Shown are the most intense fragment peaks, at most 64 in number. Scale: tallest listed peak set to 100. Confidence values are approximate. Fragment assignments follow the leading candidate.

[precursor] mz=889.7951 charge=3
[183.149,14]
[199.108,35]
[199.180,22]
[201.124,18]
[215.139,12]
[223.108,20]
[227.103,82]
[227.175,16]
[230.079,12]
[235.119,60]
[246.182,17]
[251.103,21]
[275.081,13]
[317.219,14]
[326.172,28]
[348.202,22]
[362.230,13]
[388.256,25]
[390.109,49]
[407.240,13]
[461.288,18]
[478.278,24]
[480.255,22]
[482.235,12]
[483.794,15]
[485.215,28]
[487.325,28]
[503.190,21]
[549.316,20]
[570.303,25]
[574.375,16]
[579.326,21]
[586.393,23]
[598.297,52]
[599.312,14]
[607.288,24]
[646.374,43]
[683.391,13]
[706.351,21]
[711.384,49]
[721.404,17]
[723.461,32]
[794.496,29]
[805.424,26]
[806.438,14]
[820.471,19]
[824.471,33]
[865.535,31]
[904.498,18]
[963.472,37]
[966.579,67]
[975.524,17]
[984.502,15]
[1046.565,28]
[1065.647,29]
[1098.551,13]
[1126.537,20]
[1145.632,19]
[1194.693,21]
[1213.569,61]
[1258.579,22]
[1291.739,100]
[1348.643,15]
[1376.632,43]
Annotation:
199.108: internal PE-CO
199.180: internal LL-CO
201.124: internal VT
223.108: a2
227.103: internal PE
227.175: internal LL
230.079: internal ND
235.119: internal PH
246.182: y2
251.103: b2
275.081: internal C[Carbamidomethyl]N
317.219: y3
326.172: internal PEV
348.202: internal PHL
362.230: y7^2
388.256: y4
390.109: internal C[Carbamidomethyl]ND
407.240: internal AHVV
461.288: internal PHLL
483.794: y10^2
485.215: b4
487.325: y5
503.190: internal LC[Carbamidomethyl]ND
570.303: a5
574.375: internal PHLLL
586.393: y6
598.297: b5
607.288: b10^2
646.374: y13^2
683.391: a6
711.384: b6
723.461: y7
794.496: y8
824.471: b7
865.535: y9
966.579: y10
984.502: b8
1065.647: y11
1098.551: b9
1194.693: y12
1213.569: b10
1291.739: y13
1348.643: a11
1376.632: b11
Peptide candidates: {"YSPHLLLC[Carbamidomethyl]NDYPEVTAAHVVAAVK": "confident"}
Chemical formula: C121H187N31O35S | Theoretical neutral mass: 2666.3527 Da | Mass error: +4.1 ppm | Explained intensity: 77% | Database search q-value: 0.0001 | Measured neutral mass: 2666.363 Da | Stretches of unproven order: Y1-S2, P3-H4, V23-K24

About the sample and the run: The study's record names Caenorhabditis elegans and Homo sapiens. The sample was digested using trypsin. For these measurements the instrument was Q Exactive HF and fragmentation was done by HCD.